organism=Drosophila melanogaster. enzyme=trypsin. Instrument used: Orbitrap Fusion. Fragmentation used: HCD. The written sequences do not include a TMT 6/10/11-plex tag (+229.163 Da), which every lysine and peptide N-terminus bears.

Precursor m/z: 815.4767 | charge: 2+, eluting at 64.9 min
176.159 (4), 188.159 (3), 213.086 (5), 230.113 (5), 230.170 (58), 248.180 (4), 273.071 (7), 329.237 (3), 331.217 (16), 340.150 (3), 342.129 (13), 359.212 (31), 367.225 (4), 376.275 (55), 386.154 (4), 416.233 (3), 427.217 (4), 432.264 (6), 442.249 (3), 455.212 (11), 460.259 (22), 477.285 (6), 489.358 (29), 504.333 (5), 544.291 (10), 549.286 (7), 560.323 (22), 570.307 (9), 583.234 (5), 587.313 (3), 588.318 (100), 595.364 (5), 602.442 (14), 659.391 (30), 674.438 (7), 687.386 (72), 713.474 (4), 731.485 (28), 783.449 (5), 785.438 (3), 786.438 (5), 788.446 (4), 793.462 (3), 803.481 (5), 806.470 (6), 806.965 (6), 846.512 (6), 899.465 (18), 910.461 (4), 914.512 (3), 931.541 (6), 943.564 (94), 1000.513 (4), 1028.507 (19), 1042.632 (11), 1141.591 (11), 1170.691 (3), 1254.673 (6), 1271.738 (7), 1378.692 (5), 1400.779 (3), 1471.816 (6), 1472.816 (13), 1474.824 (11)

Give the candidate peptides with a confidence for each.
ETQVPDEIIK (confident)

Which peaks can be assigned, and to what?
376.275 -> y1, 489.358 -> y2, 602.442 -> y3, 731.485 -> y4, 846.512 -> y5, 943.564 -> y6, 1042.632 -> y7, 1170.691 -> y8, 1271.738 -> y9, 359.212 -> b1, 460.259 -> b2, 588.318 -> b3, 687.386 -> b4, 899.465 -> b6, 1028.507 -> b7, 1141.591 -> b8, 1254.673 -> b9, 713.474 -> y4-H2O, 442.249 -> b2-H2O, 570.307 -> b3-H2O, 331.217 -> a1, 432.264 -> a2, 560.323 -> a3, 659.391 -> a4, 1000.513 -> a7, 806.470 -> precursor-H2O²⁺, 806.965 -> precursor-NH3²⁺, 213.086 -> int. PD, 230.113 -> int. TQ, 342.129 -> int. PDE, 455.212 -> int. PDEI, 230.170 -> cleaved tag